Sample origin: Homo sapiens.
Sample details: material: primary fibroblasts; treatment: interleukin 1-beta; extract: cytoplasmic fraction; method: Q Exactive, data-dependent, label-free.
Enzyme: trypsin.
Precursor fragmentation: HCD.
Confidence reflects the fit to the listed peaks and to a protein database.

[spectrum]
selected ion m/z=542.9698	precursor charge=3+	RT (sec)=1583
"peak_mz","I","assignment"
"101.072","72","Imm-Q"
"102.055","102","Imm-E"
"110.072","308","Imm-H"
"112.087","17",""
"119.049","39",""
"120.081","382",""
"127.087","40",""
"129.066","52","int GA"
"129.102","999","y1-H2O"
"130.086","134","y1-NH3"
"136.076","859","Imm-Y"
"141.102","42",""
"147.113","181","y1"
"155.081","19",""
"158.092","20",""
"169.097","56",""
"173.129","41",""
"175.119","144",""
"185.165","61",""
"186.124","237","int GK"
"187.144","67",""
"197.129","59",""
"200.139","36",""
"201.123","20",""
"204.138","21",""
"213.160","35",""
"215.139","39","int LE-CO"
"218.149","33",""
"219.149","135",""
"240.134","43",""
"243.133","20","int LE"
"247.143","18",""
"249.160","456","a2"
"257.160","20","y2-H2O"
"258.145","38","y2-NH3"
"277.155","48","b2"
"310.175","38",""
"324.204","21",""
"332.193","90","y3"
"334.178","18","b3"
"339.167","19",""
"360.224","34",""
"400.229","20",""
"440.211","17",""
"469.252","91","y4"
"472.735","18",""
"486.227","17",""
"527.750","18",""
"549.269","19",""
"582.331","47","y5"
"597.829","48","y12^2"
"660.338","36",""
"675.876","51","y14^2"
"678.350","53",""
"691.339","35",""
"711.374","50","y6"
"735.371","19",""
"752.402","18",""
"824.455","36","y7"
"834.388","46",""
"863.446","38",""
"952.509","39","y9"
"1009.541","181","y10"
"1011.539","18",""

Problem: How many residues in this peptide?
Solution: The peptide is 16 residues long.

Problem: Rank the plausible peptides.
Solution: YIGVGKGGALELHGQK (0.99)

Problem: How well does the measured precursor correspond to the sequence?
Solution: m/z calculated: 542.9703. Resulting error: -0.8 ppm.

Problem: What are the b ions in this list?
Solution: b2 and b3.

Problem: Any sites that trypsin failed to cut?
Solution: The peptide has 1, after K6.